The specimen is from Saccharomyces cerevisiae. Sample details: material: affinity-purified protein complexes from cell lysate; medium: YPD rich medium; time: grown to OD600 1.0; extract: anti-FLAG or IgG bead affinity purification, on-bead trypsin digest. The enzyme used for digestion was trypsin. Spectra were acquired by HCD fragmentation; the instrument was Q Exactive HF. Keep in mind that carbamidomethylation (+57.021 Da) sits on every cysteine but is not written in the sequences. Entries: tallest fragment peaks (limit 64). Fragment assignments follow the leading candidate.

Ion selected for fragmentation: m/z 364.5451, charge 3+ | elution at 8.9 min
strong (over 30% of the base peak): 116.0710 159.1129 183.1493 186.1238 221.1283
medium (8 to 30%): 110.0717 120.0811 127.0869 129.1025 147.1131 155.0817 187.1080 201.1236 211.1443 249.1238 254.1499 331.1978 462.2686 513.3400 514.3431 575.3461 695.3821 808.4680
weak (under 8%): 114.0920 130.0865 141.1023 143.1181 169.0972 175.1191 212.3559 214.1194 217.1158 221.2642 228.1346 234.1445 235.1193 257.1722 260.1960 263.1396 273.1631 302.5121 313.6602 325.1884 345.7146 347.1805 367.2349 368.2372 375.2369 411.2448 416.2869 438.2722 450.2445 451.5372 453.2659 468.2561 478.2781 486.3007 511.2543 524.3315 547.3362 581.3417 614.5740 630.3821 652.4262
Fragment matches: 110.0717 [imm. H], 129.1025 [y1-H2O], 130.0865 [y1-NH3], 147.1131 [y1], 159.1129 [a2], 169.0972 [b2-H2O], 187.1080 [b2], 217.1158 [y2-NH3], 234.1445 [y2], 302.5121 [y8³⁺], 325.1884 [internal PIN], 331.1978 [y3], 438.2722 [internal PINL], 450.2445 [y4-H2O], 453.2659 [y8²⁺], 468.2561 [y4], 478.2781 [internal INLH], 581.3417 [y5], 695.3821 [y6], 808.4680 [y7]
Peptide: SVPINLHPSK (firm, 99%)
Molecular formula: C49H82N14O14 | Calculated monoisotopic mass: 1090.6135 Da | Intensity explained: 35% | Neutral mass: 1090.613 Da | Specificity: one end was not made by the enzyme